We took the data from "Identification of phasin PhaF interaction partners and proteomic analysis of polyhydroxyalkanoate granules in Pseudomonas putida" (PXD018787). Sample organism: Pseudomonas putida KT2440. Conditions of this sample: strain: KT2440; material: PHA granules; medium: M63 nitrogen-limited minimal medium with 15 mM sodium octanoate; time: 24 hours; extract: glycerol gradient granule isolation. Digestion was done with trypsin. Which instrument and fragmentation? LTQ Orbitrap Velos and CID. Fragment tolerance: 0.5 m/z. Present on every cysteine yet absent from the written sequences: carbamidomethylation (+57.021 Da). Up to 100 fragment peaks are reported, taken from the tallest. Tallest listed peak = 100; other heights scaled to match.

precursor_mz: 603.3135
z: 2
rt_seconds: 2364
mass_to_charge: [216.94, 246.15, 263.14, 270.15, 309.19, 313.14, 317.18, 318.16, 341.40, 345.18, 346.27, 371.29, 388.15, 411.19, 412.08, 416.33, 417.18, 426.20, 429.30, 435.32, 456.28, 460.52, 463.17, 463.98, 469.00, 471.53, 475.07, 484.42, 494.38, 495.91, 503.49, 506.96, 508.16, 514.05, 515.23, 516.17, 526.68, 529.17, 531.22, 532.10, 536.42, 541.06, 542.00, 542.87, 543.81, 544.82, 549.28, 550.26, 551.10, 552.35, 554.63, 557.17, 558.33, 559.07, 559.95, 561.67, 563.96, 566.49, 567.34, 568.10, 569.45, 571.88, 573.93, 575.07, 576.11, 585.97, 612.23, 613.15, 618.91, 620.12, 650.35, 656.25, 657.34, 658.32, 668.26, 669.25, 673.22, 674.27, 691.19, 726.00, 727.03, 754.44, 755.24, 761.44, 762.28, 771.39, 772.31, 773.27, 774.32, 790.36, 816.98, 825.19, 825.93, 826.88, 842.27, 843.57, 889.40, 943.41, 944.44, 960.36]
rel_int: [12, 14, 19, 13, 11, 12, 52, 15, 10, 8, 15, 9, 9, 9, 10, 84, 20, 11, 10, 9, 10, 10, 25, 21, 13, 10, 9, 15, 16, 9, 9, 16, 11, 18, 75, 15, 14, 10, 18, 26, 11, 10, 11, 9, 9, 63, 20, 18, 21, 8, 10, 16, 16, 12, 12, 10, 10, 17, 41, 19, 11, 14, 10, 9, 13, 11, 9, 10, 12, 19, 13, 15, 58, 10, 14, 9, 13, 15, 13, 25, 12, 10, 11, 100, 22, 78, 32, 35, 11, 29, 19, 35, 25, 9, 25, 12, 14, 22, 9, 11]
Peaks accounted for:
| m/z | ion |
|---|---|
| 246.15 | y2 |
| 317.18 | y3 |
| 416.33 | y4 |
| 515.23 | y5 |
| 657.34 | y7 |
| 771.39 | y8 |
| 263.14 | b2 |
| 435.32 | b4 |
| 549.28 | b5 |
| 620.12 | b6 |
| 691.19 | b7 |
| 790.36 | b8 |
| 889.40 | b9 |
| 960.36 | b10 |
| 531.22 | b5-H2O |
| 532.10 | b5-NH3 |
| 673.22 | b7-H2O |
| 773.27 | b8-NH3 |
| 943.41 | y10 or b10-NH3 |
| 516.17 | y5 M+1 |
| 658.32 | y7 M+1 |
| 772.31 | y8 M+1 |
| 774.32 | b8-NH3 M+1 |
Top candidate: FDTANAAVVAAR
P(correct): 0.99
Theoretical neutral mass: 1204.6200 Da; Precursor mass error: -6.3 ppm; Matched intensity: 36%; Protein match: Translation-related protein (yhiI, Q88CH5); Position in protein: 147-158; Organism: Pseudomonas putida; Neutral mass: 1204.612 Da; Stretches of unproven order: F1-D2, T3-A4, A11-R12